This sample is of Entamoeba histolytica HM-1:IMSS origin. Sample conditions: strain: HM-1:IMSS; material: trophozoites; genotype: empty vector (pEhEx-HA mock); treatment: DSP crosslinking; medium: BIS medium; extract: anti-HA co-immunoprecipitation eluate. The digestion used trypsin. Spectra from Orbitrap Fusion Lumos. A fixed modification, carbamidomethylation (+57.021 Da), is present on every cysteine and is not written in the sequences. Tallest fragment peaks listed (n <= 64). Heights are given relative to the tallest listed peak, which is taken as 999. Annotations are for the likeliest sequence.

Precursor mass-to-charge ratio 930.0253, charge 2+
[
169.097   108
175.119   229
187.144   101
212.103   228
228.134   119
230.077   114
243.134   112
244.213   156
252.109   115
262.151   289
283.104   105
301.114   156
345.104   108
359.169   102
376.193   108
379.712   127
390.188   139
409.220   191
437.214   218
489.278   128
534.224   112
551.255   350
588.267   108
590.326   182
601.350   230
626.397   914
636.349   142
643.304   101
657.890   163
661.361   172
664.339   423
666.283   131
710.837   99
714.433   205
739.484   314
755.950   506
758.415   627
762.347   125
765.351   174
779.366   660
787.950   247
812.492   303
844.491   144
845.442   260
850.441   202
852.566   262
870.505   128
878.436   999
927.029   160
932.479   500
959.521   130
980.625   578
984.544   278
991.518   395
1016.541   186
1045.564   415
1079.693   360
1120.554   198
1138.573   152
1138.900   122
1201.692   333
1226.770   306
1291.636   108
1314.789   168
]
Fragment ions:
| m/z | ion |
|---|---|
| 175.119 | y1 +R |
| 626.397 | y5 |
| 739.484 | y6 +I |
| 852.566 | y7 +I |
| 980.625 | y8 +Q |
| 1079.693 | y9 +V |
| 1226.770 | y10 +F |
| 762.347 | b7-H2O |
Best candidate: VGVDDFFVQIIPILQR
Match probability: 90%
Monoisotopic mass: 1858.0353 Da | Mass error: +0.4 ppm | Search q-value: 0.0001 | Protein: Importin beta-3 family protein, putative (EHI_081250, C4M5B0) | Residues: 521-536 | Protein's organism: Entamoeba histolytica | Stretches of unproven order: V1-F6, P12-Q15